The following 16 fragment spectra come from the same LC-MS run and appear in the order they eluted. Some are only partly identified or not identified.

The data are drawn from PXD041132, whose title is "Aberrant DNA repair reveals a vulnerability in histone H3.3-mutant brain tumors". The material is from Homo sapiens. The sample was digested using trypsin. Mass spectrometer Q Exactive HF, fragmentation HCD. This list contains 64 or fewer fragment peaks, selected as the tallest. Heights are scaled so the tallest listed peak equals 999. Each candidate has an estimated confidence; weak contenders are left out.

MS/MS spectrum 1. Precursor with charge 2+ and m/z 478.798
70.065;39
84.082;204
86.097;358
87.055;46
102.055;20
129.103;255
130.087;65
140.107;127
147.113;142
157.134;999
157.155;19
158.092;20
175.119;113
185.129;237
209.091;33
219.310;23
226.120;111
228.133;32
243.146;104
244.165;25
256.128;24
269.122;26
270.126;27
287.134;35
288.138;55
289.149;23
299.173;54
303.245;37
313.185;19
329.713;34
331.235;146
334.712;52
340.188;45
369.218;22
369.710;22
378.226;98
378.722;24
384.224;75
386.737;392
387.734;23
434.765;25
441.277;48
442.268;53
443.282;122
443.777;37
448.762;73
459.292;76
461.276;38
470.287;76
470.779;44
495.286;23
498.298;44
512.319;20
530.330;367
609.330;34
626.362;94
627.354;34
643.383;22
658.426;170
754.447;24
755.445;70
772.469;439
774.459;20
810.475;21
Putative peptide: AINKAQK(+56.03)K - high, 90%
Modified residues: propionylation on K7
Formula: C42H77N13O12
Interpreted peaks:
84.082	immonium K-NH3
86.097	immonium L/I
87.055	immonium N
129.103	y1-H2O+
130.087	y1-NH3+
147.113	y1+
157.134	a2+
185.129	b2+
228.133	int(IN)
243.146	int(NK)
299.173	b3+
313.185	int(QK(+56.03))
329.713	y5++
331.235	y2+
378.226	y6-NH3++
384.224	int(AQK(+56.03))
386.737	y6++
434.765	y7-NH3++
442.268	y3-NH3+
443.282	y7++
459.292	y3+
470.287	prec-NH3++
512.319	y4-H2O+
530.330	y4+
609.330	b6-NH3+
626.362	b6+
658.426	y5+
755.445	y6-NH3+
772.469	y6+
810.475	b7+

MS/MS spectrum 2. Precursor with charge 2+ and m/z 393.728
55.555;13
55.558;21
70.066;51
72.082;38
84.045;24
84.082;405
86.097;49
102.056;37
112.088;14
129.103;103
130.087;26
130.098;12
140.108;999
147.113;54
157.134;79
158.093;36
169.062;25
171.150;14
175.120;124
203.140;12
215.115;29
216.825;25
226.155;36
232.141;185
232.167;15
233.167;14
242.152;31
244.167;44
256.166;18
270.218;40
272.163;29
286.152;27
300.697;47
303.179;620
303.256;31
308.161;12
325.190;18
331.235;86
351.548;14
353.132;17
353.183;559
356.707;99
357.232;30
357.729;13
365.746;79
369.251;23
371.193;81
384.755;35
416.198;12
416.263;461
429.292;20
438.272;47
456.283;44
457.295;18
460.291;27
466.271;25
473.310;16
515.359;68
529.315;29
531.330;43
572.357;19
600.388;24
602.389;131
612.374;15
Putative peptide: EGK(+56.03)IAGR - high, 90%
Modified residues: propionylation on K3
Formula: C33H59N11O11
Interpreted peaks:
84.045	immonium E-H2O
86.097	immonium L/I
102.056	a1+
112.088	immonium R-NH3
158.093	y1-NH3+
169.062	b2-H2O+
175.120	y1+
215.115	y2-NH3+
232.141	y2+
242.152	int(GK(+56.03))
286.152	y3-NH3+
300.697	y5++
303.179	y3+
353.183	b3-H2O+
369.251	int(K(+56.03)IA)
371.193	b3+
416.263	y4+
466.271	b4-H2O+
600.388	y5+

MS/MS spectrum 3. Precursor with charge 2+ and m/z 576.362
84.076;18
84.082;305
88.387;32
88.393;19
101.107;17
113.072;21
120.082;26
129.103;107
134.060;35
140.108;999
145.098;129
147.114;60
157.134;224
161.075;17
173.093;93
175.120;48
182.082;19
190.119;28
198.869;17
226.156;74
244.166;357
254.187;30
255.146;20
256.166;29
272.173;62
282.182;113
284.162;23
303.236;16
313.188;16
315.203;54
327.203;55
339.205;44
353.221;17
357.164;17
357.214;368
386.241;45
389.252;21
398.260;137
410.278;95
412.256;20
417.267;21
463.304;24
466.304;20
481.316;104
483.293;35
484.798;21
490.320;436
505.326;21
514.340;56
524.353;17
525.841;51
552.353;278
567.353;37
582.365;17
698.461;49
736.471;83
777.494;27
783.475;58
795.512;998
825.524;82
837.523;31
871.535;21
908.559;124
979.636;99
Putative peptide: TAK(+56.03)PK(+56.03)KAAPK - moderate, 80%; alternatively TAK(+56.03)PKK(+56.03)AAPK - very low, 10%
The fragments leave the site open.
Interpreted peaks, taking the likeliest candidate:
84.082	immonium K-NH3
101.107	immonium K
129.103	y1-H2O+
145.098	a2+
147.114	y1+
173.093	b2+
226.156	y2-H2O+
244.166	y2+
254.187	int(K(+56.03)P-CO)
256.166	int(AK(+56.03))
282.182	int(K(+56.03)P)
315.203	y3+
339.205	b3-H2O+
353.221	int(AK(+56.03)P)
357.214	b3+
386.241	y4+
398.260	y7++
410.278	int(PK(+56.03)K)
466.304	int(K(+56.03)PK(+56.03))
481.316	int(PK(+56.03)KA)
490.320	y8++
514.340	y5+
525.841	y9++
552.353	int(PK(+56.03)KAA)
567.353	prec-H2O++
698.461	y6+
795.512	y7+
837.523	b7+
908.559	b8+
979.636	y8+

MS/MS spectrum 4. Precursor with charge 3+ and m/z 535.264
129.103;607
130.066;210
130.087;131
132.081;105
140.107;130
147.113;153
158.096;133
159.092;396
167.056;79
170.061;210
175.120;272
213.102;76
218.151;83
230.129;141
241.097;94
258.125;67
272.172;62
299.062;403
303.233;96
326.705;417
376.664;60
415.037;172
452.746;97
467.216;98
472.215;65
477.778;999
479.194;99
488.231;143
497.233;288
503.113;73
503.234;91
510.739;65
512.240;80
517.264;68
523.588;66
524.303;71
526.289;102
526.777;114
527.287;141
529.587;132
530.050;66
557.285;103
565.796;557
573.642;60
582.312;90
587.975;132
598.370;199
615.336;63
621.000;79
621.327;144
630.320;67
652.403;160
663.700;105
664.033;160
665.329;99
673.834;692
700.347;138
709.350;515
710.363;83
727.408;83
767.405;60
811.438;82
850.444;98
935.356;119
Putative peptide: WASEPEHDHRK(+56.03)R - high, 85%
Modified residues: propionylation on K11
Formula: C69H102N24O21
Interpreted peaks:
159.092	immonium W
175.120	y1+
230.129	a2+
258.125	b2+
326.705	y4++
452.746	y6++
479.194	int(PEHD)
529.587	prec-NH3+++
557.285	y8-NH3++
565.796	y8++
630.320	y9++
652.403	y4+
673.834	y10++
700.347	y11-H2O++
709.350	y11++

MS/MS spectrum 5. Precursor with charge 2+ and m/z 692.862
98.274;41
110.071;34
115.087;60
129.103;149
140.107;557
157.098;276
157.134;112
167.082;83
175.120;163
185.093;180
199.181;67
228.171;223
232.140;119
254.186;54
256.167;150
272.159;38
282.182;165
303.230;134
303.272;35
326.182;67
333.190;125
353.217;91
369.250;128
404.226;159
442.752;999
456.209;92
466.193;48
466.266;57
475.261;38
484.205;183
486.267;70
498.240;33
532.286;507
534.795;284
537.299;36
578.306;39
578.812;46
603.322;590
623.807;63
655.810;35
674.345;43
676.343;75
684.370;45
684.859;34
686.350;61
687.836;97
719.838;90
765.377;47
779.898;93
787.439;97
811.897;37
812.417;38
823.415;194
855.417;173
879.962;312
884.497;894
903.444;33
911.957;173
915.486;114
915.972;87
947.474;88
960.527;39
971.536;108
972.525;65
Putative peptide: QTSPSPK(+56.03)AGAATGR - high, 90%
Modified residues: propionylation on K7
Formula: C57H97N19O21
Specificity: one end was not made by the enzyme
Interpreted peaks:
157.098	int(SP-CO)
167.082	int(SP-H2O)
175.120	y1+
185.093	int(SP)
228.171	int(K(+56.03)A-CO)
232.140	y2+
254.186	int(PK(+56.03)-CO)
256.167	int(K(+56.03)A)
282.182	int(PK(+56.03))
333.190	y3+
353.217	int(PK(+56.03)A)
404.226	y4+
442.752	y9++
466.266	int(PSPK(+56.03))
475.261	y5+
484.205	b5-NH3+
486.267	y10++
532.286	y6+
534.795	y11++
578.306	y12++
578.812	y12++ 13C
603.322	y7+
765.377	b7-NH3+
787.439	y8+
884.497	y9+
971.536	y10+

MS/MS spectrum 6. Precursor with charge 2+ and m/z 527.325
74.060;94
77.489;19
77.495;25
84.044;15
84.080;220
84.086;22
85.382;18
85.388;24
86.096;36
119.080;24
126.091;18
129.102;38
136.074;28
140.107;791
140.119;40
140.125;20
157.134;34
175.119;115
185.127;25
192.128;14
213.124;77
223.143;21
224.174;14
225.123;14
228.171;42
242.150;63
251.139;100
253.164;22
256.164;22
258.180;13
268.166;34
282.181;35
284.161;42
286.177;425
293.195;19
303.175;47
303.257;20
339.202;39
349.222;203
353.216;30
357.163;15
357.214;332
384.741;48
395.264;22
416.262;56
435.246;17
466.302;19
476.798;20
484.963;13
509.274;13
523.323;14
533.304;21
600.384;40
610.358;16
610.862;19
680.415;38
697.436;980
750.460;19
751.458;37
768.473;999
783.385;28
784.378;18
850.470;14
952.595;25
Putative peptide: TK(+56.03)APK(+56.03)IQR - high, 90%
Modified residues: propionylation on K2 and propionylation on K5
Formula: C47H84N14O13
Interpreted peaks:
74.060	a1+
84.044	immonium Q-NH3
86.096	immonium L/I
175.119	y1+
228.171	int(K(+56.03)A-CO)
242.150	int(IQ)
256.164	int(K(+56.03)A)
258.180	a2+
268.166	b2-H2O+
282.181	int(PK(+56.03))
286.177	b2+
303.175	y2+
339.202	b3-H2O+
349.222	y5++
353.216	int(K(+56.03)AP)
357.214	b3+
384.741	y6++
395.264	int(PK(+56.03)I)
416.262	y3+
466.302	int(APK(+56.03)I)
476.798	y7++
523.323	int(PK(+56.03)IQ)
600.384	y4+
680.415	y5-NH3+
697.436	y5+
768.473	y6+
952.595	y7+

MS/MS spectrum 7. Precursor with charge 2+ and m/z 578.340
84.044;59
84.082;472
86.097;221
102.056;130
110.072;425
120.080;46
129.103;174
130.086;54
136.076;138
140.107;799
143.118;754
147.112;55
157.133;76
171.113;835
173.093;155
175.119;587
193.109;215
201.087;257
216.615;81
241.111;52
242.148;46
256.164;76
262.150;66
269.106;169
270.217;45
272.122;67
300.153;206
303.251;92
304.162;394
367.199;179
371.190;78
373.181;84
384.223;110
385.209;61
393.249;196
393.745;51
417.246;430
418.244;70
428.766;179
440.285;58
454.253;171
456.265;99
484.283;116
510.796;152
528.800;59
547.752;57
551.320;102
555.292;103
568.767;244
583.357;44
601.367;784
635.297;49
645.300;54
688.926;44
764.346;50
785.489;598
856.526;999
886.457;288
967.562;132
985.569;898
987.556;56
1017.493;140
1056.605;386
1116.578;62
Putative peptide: VAEAK(+56.03)K(+56.03)IER - high, 90%
Modified residues: propionylation on K5 and propionylation on K6
Formula: C51H90N14O16
Interpreted peaks:
84.044	immonium E-H2O
86.097	immonium L/I
102.056	immonium E
143.118	a2+
171.113	b2+
173.093	int(AE-CO)
175.119	y1+
201.087	int(AE)
256.164	int(AK(+56.03))
272.122	int(AEA)
300.153	b3+
304.162	y2+
367.199	int(EAK(+56.03)-H2O)
371.190	b4+
385.209	int(EAK(+56.03))
393.249	y5++
417.246	y3+
428.766	y6++
440.285	int(AK(+56.03)K(+56.03))
484.283	y7-H2O++
583.357	y4-H2O+
601.367	y4+
785.489	y5+
856.526	y6+
967.562	y7-H2O+
985.569	y7+
1056.605	y8+

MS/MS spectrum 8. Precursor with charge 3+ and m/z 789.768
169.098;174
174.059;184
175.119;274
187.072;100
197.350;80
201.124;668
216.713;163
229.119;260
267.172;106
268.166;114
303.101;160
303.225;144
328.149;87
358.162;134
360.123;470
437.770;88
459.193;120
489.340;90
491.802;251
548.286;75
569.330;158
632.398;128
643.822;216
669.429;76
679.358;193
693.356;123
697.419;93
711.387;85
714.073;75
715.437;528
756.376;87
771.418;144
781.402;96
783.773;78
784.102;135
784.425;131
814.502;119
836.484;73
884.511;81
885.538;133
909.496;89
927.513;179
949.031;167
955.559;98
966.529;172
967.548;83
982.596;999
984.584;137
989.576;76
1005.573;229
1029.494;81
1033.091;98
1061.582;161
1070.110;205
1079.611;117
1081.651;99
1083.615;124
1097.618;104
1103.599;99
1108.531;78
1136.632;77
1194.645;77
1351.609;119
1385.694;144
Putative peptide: DLEIERPILGQNDNKSK(+56.03)TLK - low, 50%; alternatively DLEIERPILGQNDNK(+56.03)SKTLK - very low, 25%; alternatively DLEIERPILGQNDNKSKTLK(+56.03) - very low, 5%
The fragments leave the site open.
Interpreted peaks, taking the likeliest candidate:
201.124	a2+
229.119	b2+
358.162	b3+
437.770	y7++
632.398	y5+
783.773	prec-H2O+++
784.102	prec-NH3+++
884.511	y15++
949.031	y16++
966.529	b8+
989.576	y8+
1005.573	y17++
1079.611	b9+
1103.599	y9+
1136.632	b10+

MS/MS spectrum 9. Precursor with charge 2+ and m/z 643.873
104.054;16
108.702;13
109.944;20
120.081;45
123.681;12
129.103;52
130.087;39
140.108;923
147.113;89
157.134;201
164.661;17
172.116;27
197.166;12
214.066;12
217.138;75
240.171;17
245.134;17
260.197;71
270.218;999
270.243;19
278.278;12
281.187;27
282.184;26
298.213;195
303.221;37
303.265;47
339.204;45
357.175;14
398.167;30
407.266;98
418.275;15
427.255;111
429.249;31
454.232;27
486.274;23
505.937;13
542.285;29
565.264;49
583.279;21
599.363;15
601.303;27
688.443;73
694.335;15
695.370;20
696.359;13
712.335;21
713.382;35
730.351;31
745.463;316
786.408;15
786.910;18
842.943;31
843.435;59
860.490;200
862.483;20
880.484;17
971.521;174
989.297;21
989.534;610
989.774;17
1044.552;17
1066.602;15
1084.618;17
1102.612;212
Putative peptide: K(+56.03)LEDGPK(+56.03)FLK - high, 90%
Modified residues: propionylation on K1 and propionylation on K7
Formula: C61H99N13O17
Interpreted peaks:
120.081	immonium F
129.103	y1-H2O+
130.087	y1-NH3+
147.113	y1+
157.134	a1+
260.197	y2+
270.218	a2+
281.187	b2-NH3+
282.184	int(PK(+56.03))
298.213	b2+
339.204	int(GPK(+56.03))
407.266	y3+
427.255	b3+
429.249	int(PK(+56.03)F)
454.232	int(DGPK(+56.03))
486.274	int(GPK(+56.03)F)
542.285	b4+
688.443	y5+
696.359	b6+
745.463	y6+
860.490	y7+
880.484	b7+
971.521	y8-H2O+
989.534	y8+
1084.618	y9-H2O+
1102.612	y9+

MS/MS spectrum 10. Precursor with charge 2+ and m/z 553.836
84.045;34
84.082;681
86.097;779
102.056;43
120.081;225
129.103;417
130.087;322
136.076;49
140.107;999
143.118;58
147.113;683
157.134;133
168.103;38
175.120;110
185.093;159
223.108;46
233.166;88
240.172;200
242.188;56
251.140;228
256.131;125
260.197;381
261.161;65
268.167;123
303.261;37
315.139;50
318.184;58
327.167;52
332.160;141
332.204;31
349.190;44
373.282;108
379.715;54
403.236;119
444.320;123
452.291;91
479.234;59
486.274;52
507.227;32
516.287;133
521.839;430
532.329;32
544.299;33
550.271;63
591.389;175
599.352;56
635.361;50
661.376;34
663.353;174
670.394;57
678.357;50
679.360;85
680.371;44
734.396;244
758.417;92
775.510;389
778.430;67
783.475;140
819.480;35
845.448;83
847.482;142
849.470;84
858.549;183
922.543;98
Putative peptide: K(+56.03)M(+15.99)K(+56.03)FALLK - moderate, 65%; alternatively (+56.03)-KM(+15.99)K(+56.03)FALLK - very low, 25%
The fragments leave the site open.
Interpreted peaks, taking the likeliest candidate:
84.082	immonium K-NH3
86.097	immonium L/I
120.081	immonium F
129.103	y1-H2O+
130.087	y1-NH3+
147.113	y1+
157.134	a1+
242.188	y2-H2O+
260.197	y2+
268.167	b2-CH4SO+
315.139	b2-NH3+
373.282	y3+
403.236	int(K(+56.03)FA)
444.320	y4+
452.291	b3-CH4SO+
479.234	int(M(+15.99)K(+56.03)F)
516.287	b3+
521.839	prec-CH4SO++
550.271	int(M(+15.99)K(+56.03)FA)
591.389	y5+
635.361	a4+
663.353	b4+
670.394	b5-CH4SO+
734.396	b5+
775.510	y6+
783.475	b6-CH4SO+
819.480	a6+
847.482	b6+
858.549	y7-CH4SO+
922.543	y7+

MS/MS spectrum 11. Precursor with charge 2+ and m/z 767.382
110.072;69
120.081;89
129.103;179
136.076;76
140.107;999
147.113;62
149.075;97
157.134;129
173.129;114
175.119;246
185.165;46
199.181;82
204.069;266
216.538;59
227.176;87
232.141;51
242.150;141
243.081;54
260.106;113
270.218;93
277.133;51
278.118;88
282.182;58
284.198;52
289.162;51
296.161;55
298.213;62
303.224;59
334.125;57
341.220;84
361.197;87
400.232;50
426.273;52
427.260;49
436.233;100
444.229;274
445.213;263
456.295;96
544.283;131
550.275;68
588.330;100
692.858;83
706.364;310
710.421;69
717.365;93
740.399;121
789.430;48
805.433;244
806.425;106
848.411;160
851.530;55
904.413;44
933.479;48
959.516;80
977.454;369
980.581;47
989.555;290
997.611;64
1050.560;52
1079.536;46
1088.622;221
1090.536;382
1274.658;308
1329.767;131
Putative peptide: MQK(+56.03)LEMEQVWR - high, 90%
Modified residues: propionylation on K3
Formula: C67H108N18O19S2
Interpreted peaks:
175.119	y1+
243.081	b2-NH3+
260.106	b2+
361.197	y2+
426.273	int(QK(+56.03)L)
444.229	b3+
588.330	y4+
692.858	y10-H2O++
717.365	y5+
848.411	y6+
977.454	y7+
1090.536	y8+
1274.658	y9+

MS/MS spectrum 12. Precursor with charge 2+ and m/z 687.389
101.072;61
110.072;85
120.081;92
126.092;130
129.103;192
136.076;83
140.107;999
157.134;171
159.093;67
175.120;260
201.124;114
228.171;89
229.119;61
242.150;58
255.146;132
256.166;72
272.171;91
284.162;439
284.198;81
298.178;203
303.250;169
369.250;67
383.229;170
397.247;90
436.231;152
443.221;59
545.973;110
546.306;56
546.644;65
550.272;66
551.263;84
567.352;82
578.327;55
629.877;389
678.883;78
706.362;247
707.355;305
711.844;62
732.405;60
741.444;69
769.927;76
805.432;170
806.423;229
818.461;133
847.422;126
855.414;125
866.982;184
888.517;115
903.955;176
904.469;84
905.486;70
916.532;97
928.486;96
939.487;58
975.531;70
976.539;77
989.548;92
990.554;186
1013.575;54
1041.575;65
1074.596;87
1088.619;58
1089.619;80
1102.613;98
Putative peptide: DLTRFVK(+56.03)WPR - high, 90%
Modified residues: propionylation on K7
Formula: C65H100N18O15
Interpreted peaks:
120.081	immonium F
159.093	immonium W
175.120	y1+
201.124	a2+
229.119	b2+
255.146	y2-NH3+
272.171	y2+
629.877	y9++
678.883	prec-NH3++
732.405	b6+
741.444	y5+
888.517	y6+
916.532	b7+
1102.613	b8+

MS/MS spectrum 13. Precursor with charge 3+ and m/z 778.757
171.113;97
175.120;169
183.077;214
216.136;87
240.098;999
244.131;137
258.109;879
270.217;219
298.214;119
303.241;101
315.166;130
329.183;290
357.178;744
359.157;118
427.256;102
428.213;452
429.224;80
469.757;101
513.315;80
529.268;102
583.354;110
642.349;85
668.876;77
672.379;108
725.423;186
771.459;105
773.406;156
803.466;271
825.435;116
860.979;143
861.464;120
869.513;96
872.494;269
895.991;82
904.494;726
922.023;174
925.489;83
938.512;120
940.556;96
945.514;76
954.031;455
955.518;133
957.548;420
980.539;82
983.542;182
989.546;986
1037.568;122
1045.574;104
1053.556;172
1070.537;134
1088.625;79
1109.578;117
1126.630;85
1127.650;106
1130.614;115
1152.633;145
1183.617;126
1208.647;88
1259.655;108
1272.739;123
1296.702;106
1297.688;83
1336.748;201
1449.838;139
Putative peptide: no peptide assigned

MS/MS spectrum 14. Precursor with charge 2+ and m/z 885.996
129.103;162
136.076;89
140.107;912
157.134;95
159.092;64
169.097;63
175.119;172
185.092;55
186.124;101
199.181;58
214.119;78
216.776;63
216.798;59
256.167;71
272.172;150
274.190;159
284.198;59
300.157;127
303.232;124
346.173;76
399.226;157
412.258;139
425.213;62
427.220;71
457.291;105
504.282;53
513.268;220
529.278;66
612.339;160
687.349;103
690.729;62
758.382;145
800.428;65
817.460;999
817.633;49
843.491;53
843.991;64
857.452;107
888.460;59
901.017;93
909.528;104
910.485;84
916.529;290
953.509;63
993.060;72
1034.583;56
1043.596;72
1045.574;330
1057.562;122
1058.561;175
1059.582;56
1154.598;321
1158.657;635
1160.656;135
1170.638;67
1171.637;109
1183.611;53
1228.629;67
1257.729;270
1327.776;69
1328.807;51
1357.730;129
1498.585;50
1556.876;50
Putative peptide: NVDK(+56.03)VLEVPPVVYSR as its M+1 isotope - high, 90%
Modified residues: propionylation on K4
Formula: C81H132N20O24
Interpreted peaks:
136.076	immonium Y
175.119	y1+
186.124	a2+
214.119	b2+
399.226	int(VDK(+56.03))
425.213	y3+
513.268	b4+
612.339	b5+
800.428	y7-NH3+
817.460	y7+
916.529	y8+
1045.574	y9+
1158.657	y10+
1257.729	y11+
1327.776	b12-H2O+
1556.876	y13+

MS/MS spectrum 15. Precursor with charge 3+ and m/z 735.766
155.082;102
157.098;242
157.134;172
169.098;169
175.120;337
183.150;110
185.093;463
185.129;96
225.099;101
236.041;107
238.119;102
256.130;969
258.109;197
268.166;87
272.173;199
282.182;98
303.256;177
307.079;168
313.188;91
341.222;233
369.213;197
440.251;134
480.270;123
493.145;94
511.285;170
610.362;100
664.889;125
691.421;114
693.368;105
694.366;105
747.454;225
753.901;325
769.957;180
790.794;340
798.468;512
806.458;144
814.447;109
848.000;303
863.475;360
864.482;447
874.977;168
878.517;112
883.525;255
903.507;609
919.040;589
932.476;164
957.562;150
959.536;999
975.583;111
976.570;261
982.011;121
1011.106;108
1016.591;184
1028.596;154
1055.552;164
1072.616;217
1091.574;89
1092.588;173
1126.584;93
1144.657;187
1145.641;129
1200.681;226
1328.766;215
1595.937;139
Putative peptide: SPAIAAVGPIKQLPDFK(+56.03)QIR - low, 40%; alternatively SPAIAAVGPIK(+56.03)QLPDFKQIR - very low, 15%
The fragments leave the site open.
Interpreted peaks, taking the likeliest candidate:
155.082	int(GP)
157.098	a2+
157.134	int(AI-CO)
169.098	int(PA)
175.120	y1+
185.093	b2+
185.129	int(AI)
238.119	b3-H2O+
256.130	b3+
268.166	int(GPI)
282.182	int(PAI)
313.188	int(K(+56.03)Q)
369.213	b4+
440.251	b5+
480.270	y7++
511.285	b6+
610.362	b7+
664.889	y10++
747.454	y5+
769.957	y12++
798.468	y13++
848.000	y14++
883.525	y15++
919.040	y16++
959.536	y7+
975.583	y17++
1011.106	y18++
1072.616	y8+
1200.681	y9+
1328.766	y10+
1595.937	y13+

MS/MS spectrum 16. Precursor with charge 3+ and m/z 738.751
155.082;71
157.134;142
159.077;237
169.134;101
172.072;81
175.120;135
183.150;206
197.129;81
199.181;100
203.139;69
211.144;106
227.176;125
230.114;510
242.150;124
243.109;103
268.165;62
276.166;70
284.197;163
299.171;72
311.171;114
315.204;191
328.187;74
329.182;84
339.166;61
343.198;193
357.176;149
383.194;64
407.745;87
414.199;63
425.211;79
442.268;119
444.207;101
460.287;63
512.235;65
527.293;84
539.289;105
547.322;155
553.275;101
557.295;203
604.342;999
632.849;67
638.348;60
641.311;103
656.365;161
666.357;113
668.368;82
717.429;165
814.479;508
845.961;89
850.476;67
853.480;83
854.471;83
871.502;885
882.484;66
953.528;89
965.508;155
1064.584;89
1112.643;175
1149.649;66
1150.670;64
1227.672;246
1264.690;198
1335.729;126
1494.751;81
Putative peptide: LGLIPLISDDIVDK(+56.03)LQYSR - low, 40%
Interpreted peaks:
175.120	y1+
284.197	b3+
425.211	y3+
553.275	y4+
666.357	y5+
850.476	y6+
965.508	y7+
1064.584	y8+
1150.670	b11+
1494.751	y12+